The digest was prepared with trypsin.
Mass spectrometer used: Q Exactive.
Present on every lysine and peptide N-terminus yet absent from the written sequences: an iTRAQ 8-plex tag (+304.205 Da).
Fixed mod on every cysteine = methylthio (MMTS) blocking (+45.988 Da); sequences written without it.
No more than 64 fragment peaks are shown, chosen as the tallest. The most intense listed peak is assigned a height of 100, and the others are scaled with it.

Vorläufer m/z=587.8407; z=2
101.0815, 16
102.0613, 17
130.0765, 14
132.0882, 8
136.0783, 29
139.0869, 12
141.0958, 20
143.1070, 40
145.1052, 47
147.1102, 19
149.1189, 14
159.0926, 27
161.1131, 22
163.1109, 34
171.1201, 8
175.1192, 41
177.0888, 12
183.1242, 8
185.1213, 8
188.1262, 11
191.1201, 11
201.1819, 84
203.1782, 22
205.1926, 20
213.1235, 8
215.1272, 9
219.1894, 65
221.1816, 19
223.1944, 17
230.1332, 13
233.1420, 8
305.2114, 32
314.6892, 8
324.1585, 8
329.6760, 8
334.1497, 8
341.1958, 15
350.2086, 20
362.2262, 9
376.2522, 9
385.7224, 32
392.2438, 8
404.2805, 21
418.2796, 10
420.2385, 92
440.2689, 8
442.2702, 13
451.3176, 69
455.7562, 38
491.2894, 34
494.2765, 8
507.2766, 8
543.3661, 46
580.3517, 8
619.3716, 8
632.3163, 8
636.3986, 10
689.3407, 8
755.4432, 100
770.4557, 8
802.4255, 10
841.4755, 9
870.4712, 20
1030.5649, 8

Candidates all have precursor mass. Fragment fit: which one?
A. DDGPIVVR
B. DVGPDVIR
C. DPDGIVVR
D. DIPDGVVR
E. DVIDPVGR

(C)
Count the b and y ions that match: 5 for A, 3 for B, 7 for C, 4 for D and 3 for E.

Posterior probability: 95%
Identified fragments: 175.1192: y1, 305.2114: intact tag, 392.2438: a1, 420.2385: b1, 543.3661: y5, 632.3163: b3, 689.3407: b4, 755.4432: y7, 802.4255: b5